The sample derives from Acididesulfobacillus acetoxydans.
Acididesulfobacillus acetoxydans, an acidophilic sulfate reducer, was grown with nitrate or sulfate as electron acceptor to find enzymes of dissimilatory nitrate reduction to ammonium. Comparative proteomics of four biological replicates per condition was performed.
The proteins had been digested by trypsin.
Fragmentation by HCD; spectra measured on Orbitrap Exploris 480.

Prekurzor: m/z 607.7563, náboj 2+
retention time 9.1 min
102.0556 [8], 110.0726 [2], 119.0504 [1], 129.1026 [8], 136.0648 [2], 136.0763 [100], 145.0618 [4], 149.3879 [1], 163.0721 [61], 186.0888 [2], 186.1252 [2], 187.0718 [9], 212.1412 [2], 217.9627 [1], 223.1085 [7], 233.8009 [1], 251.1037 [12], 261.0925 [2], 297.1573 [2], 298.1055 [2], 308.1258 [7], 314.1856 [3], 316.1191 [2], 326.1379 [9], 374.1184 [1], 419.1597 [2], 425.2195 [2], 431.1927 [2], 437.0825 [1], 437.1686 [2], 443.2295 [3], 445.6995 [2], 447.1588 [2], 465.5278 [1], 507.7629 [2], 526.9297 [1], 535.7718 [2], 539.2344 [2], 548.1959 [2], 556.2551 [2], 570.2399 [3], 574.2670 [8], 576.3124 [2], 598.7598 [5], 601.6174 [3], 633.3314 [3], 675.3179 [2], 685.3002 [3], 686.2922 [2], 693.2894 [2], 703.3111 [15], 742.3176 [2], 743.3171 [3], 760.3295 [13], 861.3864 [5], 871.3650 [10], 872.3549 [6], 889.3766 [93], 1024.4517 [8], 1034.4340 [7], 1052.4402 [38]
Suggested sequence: KGQEMEGEYSG (0.99)
Modifications: none
Calculated mass: 1213.4921 Da
Precursor mass error: +4.9 ppm
Bond coverage: 9 of 10
Precursor neutral mass: 1213.498 Da
Residues the ladder does not order: K1-G2
What each peak is: {"102.0556": "imm. E", "136.0763": "imm. Y", "145.0618": "y2-H2O", "163.0721": "y2", "186.0888": "internal GQ", "186.1252": "b2", "187.0718": "internal EG", "223.1085": "internal YS-CO", "251.1037": "internal YS", "261.0925": "internal EM", "297.1573": "b3-NH3", "308.1258": "y3-H2O", "314.1856": "b3", "326.1379": "y3", "425.2195": "b4-H2O", "437.1686": "y4-H2O", "443.2295": "b4", "447.1588": "internal EMEG", "556.2551": "b5-H2O", "570.2399": "b10++", "574.2670": "b5", "675.3179": "a6", "685.3002": "b6-H2O", "686.2922": "b6-NH3", "703.3111": "b6", "742.3176": "b7-H2O", "760.3295": "b7", "861.3864": "a8", "871.3650": "b8-H2O", "872.3549": "b8-NH3", "889.3766": "b8", "1024.4517": "a9", "1034.4340": "b9-H2O", "1052.4402": "b9"}